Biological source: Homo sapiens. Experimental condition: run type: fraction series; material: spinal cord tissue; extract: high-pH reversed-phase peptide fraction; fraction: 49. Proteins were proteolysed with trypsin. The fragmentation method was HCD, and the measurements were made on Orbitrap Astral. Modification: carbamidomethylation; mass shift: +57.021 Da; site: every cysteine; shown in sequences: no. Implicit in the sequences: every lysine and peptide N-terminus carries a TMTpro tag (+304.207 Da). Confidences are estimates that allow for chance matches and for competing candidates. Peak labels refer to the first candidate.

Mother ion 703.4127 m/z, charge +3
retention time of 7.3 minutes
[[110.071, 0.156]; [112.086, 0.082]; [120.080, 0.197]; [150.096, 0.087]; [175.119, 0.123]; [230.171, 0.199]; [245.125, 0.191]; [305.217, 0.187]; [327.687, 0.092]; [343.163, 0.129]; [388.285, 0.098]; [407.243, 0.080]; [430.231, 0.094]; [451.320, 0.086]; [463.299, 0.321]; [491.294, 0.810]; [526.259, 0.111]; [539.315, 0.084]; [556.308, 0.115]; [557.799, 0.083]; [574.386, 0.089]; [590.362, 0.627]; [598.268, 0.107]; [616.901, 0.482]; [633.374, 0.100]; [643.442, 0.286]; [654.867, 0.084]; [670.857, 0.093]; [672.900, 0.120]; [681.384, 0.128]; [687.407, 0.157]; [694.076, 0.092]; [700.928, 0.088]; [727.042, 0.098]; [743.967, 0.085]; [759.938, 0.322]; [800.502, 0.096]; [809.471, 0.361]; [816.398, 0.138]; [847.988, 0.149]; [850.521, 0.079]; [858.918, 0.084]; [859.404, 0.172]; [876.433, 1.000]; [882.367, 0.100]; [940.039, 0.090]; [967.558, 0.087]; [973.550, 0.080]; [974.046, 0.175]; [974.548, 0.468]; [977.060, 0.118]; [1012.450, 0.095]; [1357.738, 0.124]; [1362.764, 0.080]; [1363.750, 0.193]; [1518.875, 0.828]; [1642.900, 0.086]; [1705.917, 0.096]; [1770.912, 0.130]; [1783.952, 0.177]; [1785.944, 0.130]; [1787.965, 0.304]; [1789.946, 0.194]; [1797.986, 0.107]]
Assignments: 112.086 [immonium R-NH3] | 120.080 [immonium F] | 175.119 [y1] | 245.125 [y2-NH3] | 305.217 [cleaved tag] | 463.299 [a1] | 491.294 [b1] | 590.362 [b2] | 616.901 [b5(2+)] | 643.442 [internal PIK] | 654.867 [y9(2+)] | 687.407 [b3] | 759.938 [y11(2+)] | 800.502 [b4] | 809.471 [y12(2+)] | 850.521 [b10(2+)] | 859.404 [y8-NH3] | 876.433 [y8] | 967.558 [b12(2+)] | 1518.875 [y11]
Rank 1: WVPIKPGQQGFSR, 0.99
PTMs: only the fixed ones | Precursor error: -1.2 ppm | Intensity explained: 54% | Bonds covered: 7 of 12 | Order taken from the database: P6-G10, F11-S12